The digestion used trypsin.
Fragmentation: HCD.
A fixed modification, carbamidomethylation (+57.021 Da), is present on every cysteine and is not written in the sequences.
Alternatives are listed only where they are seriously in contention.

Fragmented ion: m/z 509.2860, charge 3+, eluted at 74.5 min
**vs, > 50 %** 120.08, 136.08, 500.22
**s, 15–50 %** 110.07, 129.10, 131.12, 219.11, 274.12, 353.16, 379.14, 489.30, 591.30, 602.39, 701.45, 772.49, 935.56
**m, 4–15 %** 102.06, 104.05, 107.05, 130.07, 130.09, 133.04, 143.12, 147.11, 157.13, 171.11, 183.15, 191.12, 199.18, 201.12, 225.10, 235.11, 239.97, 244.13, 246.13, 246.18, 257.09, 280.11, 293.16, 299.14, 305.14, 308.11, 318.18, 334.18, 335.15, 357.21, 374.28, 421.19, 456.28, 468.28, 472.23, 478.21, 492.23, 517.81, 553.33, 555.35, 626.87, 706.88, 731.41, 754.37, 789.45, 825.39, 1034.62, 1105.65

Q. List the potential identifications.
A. LCFAVYAVLDKVK [99%]

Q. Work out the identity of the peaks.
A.
* 120.08 = Imm-F
* 129.10 = y1-H2O
* 130.09 = y1-NH3
* 133.04 = Imm-C(cam)
* 136.08 = Imm-Y
* 143.12 = internal AV-CO
* 147.11 = y1
* 171.11 = internal AV
* 191.12 = internal FA-CO
* 219.11 = internal FA
* 235.11 = internal YA
* 244.13 = internal DK
* 246.13 = a2
* 246.18 = y2
* 274.12 = b2
* 280.11 = internal CF-CO
* 308.11 = internal CF
* 318.18 = internal FAV
* 334.18 = internal AVY
* 357.21 = internal LDK
* 374.28 = y3
* 379.14 = internal CFA
* 421.19 = b3
* 456.28 = internal VLDK
* 468.28 = y8^2
* 478.21 = internal CFAV
* 489.30 = y4
* 492.23 = b4
* 517.81 = y9^2
* 553.33 = y10^2
* 591.30 = b5
* 602.39 = y5
* 626.87 = y11^2
* 701.45 = y6
* 706.88 = y12^2
* 772.49 = y7
* 825.39 = b7
* 935.56 = y8
* 1034.62 = y9
* 1105.65 = y10